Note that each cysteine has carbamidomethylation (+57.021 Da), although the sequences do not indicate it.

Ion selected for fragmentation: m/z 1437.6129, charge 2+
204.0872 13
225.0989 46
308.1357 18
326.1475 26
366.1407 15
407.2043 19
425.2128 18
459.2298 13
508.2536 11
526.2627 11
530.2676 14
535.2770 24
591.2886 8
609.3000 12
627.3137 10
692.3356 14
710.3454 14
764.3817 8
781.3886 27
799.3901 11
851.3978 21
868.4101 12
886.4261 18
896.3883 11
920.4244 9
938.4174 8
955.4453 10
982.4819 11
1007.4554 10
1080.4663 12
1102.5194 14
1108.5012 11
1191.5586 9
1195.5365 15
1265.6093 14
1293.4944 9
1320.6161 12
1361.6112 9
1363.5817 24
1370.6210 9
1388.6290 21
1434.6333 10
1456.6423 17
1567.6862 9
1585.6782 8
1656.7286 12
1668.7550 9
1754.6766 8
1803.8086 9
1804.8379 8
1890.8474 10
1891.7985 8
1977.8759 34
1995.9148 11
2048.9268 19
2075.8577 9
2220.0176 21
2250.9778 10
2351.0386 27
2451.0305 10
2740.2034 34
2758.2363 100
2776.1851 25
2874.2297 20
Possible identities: {"SHTVTTTASSFAENFSTSS(ph)SSFAYDR(+6)": "60%", "SHTVTTTASSFAENFSTS(ph)SSSFAYDR(+6)": "35%"}
Neutral mass: 2873.211 Da
Peaks accounted for, assuming the first: 225.0989 (b2), 308.1357 (b3-H2O), 326.1475 (b3), 407.2043 (b4-H2O), 425.2128 (b4), 459.2298 (y3), 508.2536 (b5-H2O), 526.2627 (b5), 530.2676 (y4), 609.3000 (b6-H2O), 627.3137 (b6), 710.3454 (b7-H2O), 764.3817 (y6), 781.3886 (b8-H2O), 799.3901 (b8), 851.3978 (y7), 868.4101 (b9-H2O), 886.4261 (b9), 920.4244 (y8-H3PO4), 955.4453 (b10-H2O), 1007.4554 (y9-H3PO4), 1102.5194 (b11-H2O), 1108.5012 (y10-H3PO4), 1191.5586 (b12), 1195.5365 (y11-H3PO4), 1293.4944 (y11), 1320.6161 (b13), 1388.6290 (parent-H3PO4 2+), 1434.6333 (b14), 1456.6423 (y13-H3PO4), 1585.6782 (y14-H3PO4), 1656.7286 (y15-H3PO4), 1668.7550 (b16), 1754.6766 (y15), 1803.8086 (y16-H3PO4), 1890.8474 (y17-H3PO4), 1977.8759 (y18-H3PO4), 2048.9268 (y19-H3PO4), 2075.8577 (y18), 2250.9778 (y21-H3PO4), 2874.2297 (parent)

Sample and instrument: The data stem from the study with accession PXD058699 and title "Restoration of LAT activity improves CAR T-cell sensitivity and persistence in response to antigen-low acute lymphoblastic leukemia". The sample derives from Homo sapiens. Protein cleavage by trypsin. The measurements were made on Q Exactive HF-X. Processing: isotope clusters collapsed and converted to charge 1; other peaks left as measured.